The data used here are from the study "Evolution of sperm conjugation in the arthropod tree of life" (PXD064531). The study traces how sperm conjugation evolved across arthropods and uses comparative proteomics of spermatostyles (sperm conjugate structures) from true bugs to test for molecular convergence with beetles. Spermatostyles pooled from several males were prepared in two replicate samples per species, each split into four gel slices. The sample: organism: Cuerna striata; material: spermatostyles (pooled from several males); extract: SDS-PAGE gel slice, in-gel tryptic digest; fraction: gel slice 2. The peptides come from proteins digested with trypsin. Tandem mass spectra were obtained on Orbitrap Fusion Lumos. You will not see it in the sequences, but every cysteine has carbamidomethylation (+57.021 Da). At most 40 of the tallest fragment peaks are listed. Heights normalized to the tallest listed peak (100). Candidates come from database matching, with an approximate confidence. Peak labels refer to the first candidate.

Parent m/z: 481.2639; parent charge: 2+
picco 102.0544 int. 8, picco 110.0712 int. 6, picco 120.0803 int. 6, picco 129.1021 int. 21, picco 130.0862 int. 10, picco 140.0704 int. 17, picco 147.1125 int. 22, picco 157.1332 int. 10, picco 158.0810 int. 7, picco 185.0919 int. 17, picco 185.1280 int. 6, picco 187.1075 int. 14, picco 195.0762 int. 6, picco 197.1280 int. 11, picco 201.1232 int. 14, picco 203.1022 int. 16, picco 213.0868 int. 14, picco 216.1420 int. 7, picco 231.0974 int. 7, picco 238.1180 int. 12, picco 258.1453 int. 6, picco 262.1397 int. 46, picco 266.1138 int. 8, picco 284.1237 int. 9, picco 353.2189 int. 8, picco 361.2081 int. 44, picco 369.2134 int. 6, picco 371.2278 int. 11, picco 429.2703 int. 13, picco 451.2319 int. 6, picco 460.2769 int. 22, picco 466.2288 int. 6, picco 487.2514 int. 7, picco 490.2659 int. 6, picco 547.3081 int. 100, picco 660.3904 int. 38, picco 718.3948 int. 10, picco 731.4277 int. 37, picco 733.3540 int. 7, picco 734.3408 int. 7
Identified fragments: 147.11: y1 +K | 262.14: y2 +D | 361.21: y3 +V | 460.28: y4 +V | 547.31: y5 +S | 660.39: y6 +L | 731.43: y7 +A | 231.10: b2 +ET | 129.10: y1-H2O | 130.09: y1-NH3 | 213.09: b2-H2O | 284.12: b3-H2O | 102.05: a1 | 203.10: a2 | 157.13: internal AL-CO | 185.13: internal AL | 187.11: internal SV | 201.12: internal LS | 371.23: internal ALSV
First choice: ETALSVVDK (confidence 99%)
Modifications: none; Molecular formula: C41H72N10O16; Monoisotopic mass: 960.5128 Da; Precursor mass error: +0.5 ppm; Intensity explained: 72%; Bonds covered: 7 of 8; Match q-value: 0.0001; Protein match: Succinate--CoA ligase [ADP-forming] subunit beta, mitochondrial (g.22201, A0A1B6FSU6); Observed mass: 960.513 Da